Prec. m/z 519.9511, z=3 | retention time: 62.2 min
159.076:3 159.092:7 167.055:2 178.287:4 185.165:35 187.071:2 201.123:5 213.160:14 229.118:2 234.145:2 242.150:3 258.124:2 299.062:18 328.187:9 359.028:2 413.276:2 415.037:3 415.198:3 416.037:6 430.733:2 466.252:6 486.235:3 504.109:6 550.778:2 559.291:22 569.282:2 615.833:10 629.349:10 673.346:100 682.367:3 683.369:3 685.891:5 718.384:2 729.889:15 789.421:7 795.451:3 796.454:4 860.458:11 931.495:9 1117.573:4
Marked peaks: 234.145 y2, 718.384 y6, 789.421 y7, 860.458 y8, 430.733 y8++, 931.495 y9, 466.252 y9++, 1117.573 y10, 559.291 y10++, 615.833 y11++, 673.346 y12++, 729.889 y13++, 213.160 b2, 328.187 b3, 550.778 y10-NH3++, 185.165 a2, 201.123 int ID-CO, 229.118 int ID, 258.124 int WA, 415.198 int DIW, 486.235 int DIWA, 159.092 imm. W
Ranking: {"VIDIWAAANDRVSK": 0.99}
Formula: C69H112N20O21
Share of listed intensity explained: 77%
Cleavages seen: 9 of 13
Organism: Escherichia coli
Order taken from the database: N9-V12, S13-K14

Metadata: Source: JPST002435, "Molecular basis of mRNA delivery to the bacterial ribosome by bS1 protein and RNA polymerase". The sample derives from Escherichia coli. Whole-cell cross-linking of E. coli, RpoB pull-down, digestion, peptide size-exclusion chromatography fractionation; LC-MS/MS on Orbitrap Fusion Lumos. Sample conditions: fraction: peptide SEC fraction 11. Protease: trypsin. Instrument: Orbitrap Fusion Lumos.